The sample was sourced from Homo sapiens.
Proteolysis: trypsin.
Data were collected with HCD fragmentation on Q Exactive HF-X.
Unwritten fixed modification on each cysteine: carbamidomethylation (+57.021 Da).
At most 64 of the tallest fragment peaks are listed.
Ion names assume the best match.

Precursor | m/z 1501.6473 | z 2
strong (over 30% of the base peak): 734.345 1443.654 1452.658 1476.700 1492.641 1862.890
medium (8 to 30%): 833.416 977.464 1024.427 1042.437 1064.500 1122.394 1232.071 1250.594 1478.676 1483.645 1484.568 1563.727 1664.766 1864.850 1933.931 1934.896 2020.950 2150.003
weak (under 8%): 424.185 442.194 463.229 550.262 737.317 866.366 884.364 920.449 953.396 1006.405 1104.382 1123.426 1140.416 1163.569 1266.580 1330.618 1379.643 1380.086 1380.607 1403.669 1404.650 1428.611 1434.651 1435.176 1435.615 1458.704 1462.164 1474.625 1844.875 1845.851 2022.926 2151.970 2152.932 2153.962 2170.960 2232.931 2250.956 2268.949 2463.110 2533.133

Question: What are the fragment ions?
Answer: y5 at 463.229; y6 +S at 550.262; y8 +PS at 734.345; y9 +V at 833.416; y10 +S at 920.449; y11 +G at 977.464; y12 +S at 1064.500; y13 +V at 1163.569; y14 +S at 1250.594; y15 +E at 1379.643; y16 +P at 1476.700; y17 +S at 1563.727; y18 +T at 1664.766; y20 +PT at 1862.890; y21 +A at 1933.931; y22 +S at 2020.950; y23 +E at 2150.003; y26 +PSE at 2463.110; y26 2+ at 1232.071; b10 at 1140.416; b22 at 2268.949; y16-H2O at 1458.704; y20-H2O at 1844.875; y20-NH3 at 1845.851; y27-H3PO4 2+ at 1266.580; y28-H3PO4 2+ at 1330.618; b4-H3PO4 at 442.194; b8-H3PO4 at 884.364; b10-H3PO4 at 1042.437; b10-H2O at 1122.394; b14-H3PO4 at 1428.611; b22-H3PO4 at 2170.960; b22-H2O at 2250.956; precursor-H3PO4 2+ at 1452.658; precursor-H2O 2+ at 1492.641

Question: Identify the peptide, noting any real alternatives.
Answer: EDKS[Phospho]PSEESAPTTSPESVSGSVPSSGSSGR
ID confidence: 98%

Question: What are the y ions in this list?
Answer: y5, y6, y8, y9, y10, y11, y12, y13, y14, y15, y16, y17, y18, y20, y21, y22, y23 and y26.

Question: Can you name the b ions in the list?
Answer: b10 and b22.

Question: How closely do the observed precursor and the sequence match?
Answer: That is an error of +4.2 ppm, since the calculated m/z is 1501.6409.